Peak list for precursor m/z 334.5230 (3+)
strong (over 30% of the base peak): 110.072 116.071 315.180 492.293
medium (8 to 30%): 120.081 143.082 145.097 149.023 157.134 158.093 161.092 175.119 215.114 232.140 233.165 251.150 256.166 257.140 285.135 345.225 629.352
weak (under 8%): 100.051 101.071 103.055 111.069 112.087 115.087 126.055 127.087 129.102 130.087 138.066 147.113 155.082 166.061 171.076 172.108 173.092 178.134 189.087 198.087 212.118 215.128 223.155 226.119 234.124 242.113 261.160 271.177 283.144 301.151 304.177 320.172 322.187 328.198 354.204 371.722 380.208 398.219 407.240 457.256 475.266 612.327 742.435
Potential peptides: {"STALHFLGR": 0.99}
Monoisotopic mass: 1000.5454 Da
Precursor error: +1.8 ppm
Share of listed intensity explained: 70%
Cleavages seen: 7 of 8
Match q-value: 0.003
Species: Equus caballus
Precursor neutral mass: 1000.547 Da
Order not shown by the fragments: S1-T2
Ion assignments: 175.119 y1 | 232.140 y2 | 345.225 y3 | 492.293 y4 | 629.352 y5 | 315.180 y5(2+) | 742.435 y6 | 371.722 y6(2+) | 407.240 y7(2+) | 189.087 b2 | 158.093 y1-17 | 215.114 y2-17 | 328.198 y3-17 | 475.266 y4-17 | 612.327 y5-17 | 171.076 b2-18 | 242.113 b3-18 | 161.092 a2 | 145.097 int TA-28 | 155.082 int TA-18 | 173.092 int TA | 223.155 int LH-28 | 233.165 int FL-28 | 251.150 int LH | 257.140 int HF-28 | 261.160 int FL | 285.135 int HF | 322.187 int ALH | 398.219 int LHF | 110.072 imm H | 112.087 imm R-17 | 120.081 imm F

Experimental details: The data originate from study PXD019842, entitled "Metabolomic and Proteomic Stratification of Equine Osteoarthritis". The sample material stems from Equus caballus. Sample conditions: material: synovial fluid; extract: native (no depletion). For digestion, trypsin was used. Data acquired on Q Exactive.